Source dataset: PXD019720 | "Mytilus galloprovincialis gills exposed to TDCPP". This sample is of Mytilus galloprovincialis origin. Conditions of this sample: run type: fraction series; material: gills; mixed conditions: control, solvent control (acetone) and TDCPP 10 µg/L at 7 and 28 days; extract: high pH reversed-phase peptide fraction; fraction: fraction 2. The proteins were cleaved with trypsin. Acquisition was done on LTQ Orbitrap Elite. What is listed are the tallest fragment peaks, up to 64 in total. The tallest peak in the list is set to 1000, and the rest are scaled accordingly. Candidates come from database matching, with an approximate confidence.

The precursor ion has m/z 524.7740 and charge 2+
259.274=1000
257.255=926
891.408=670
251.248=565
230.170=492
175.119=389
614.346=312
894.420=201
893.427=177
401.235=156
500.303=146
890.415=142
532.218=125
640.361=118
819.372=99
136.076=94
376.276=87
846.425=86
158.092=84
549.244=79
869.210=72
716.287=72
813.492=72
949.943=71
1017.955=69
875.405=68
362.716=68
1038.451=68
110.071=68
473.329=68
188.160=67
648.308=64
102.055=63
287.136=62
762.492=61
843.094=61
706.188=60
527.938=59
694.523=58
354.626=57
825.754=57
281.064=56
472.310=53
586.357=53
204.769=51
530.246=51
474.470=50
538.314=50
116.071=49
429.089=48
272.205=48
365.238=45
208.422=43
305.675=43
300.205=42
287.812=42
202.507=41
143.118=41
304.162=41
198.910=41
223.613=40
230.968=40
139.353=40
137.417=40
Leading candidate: [+229.1629]-GNVNMER
Reliability: 95%
Close rivals: none
PTMs: a TMT 6/10/11-plex tag on the N-terminus | Intensity explained: 25% | Bond coverage: 5 of 6 | Observed mass: 1047.533 Da | Order not shown by the fragments: G1-N2
Matched peaks:
Imm-E: 102.055
y1-NH3: 158.092
y1: 175.119
cleaved tag: 230.170
y2-NH3: 287.136
y2: 304.162
b2: 401.235
a3: 472.310
b3: 500.303
y4-NH3: 532.218
y4: 549.244
b4: 614.346
y5: 648.308